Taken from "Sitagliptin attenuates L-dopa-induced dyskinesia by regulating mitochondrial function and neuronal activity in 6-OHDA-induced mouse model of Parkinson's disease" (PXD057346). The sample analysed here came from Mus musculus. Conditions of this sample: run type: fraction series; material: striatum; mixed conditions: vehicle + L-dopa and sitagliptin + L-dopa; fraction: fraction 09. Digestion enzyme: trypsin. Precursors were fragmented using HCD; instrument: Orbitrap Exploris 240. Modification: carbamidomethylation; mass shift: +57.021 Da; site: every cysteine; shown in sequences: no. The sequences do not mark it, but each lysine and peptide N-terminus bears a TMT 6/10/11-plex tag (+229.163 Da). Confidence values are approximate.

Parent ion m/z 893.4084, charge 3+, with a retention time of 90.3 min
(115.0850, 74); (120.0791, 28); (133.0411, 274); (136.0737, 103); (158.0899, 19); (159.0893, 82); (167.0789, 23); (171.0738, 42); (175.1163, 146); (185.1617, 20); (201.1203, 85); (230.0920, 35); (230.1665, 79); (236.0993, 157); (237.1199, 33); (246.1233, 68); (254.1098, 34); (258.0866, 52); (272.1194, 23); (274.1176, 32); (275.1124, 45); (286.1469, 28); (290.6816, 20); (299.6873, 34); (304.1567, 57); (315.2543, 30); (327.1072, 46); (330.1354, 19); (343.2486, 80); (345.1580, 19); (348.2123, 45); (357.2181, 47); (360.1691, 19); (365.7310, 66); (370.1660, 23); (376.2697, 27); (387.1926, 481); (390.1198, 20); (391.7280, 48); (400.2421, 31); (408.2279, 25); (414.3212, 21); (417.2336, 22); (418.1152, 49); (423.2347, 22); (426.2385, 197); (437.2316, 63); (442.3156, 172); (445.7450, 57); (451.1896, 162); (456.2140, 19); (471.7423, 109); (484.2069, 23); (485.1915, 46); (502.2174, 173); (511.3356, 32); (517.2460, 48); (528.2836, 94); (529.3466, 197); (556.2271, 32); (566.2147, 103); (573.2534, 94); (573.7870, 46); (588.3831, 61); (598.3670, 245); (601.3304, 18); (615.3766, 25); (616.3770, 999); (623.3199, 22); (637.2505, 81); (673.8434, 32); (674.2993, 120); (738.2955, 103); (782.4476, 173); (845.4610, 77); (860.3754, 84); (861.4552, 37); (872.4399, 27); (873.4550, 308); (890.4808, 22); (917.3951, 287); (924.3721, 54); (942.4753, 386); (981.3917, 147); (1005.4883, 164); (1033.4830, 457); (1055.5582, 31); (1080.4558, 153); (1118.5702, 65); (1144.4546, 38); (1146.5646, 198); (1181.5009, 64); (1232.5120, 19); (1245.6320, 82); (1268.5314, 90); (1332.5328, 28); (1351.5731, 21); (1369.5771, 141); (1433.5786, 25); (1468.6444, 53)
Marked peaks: immonium C(cam) (133.0411), immonium Y (136.0737), y1-NH3+ (158.0899), immonium W (159.0893), y1+ (175.1163), int(VT) (201.1203), int(PC-CO) (230.0920), whole tag (230.1665), int(CI-CO) (246.1233), int(SSP-H2O) (254.1098), int(PC) (258.0866), int(SSP) (272.1194), int(CI) (274.1176), y2-H2O+ (286.1469), y2+ (304.1567), a1+ (315.2543), b1+ (343.2486), y3-CH4SO+ (387.1926), a2+ (414.3212), int(PCC) (418.1152), b2+ (442.3156), y3+ (451.1896), y4-CH4SO+ (502.2174), b3-H2O+ (511.3356), b3+ (529.3466), y4+ (566.2147), y5-CH4SO+ (573.2534), a4+ (588.3831), b4-H2O+ (598.3670), b4+ (616.3770), y5+ (637.2505), y6-CH4SO+ (674.2993), y6+ (738.2955), a6+ (845.4610), y7-CH4SO+ (860.3754), b6+ (873.4550), y8-CH4SO+ (917.3951), y7+ (924.3721), y8+ (981.3917), a7+ (1005.4883), b7+ (1033.4830), y9-CH4SO+ (1080.4558), a8+ (1118.5702), y9+ (1144.4546), b8+ (1146.5646), y10-CH4SO+ (1181.5009), b9+ (1245.6320), y11-CH4SO+ (1268.5314), y11+ (1332.5328), y12-CH4SO+ (1369.5771), y12+ (1433.5786), y13-CH4SO+ (1468.6444)
Possible peptides:
* LVSSPCCIVTSTYGWTAN[+0.9840]M[+15.9949]ER 0.99
Calculated mass: 2677.2389 Da | Matched intensity: 73% | Cleavages seen: 18 of 20 | Protein's organism: Mus musculus | Neutral mass: 2677.203 Da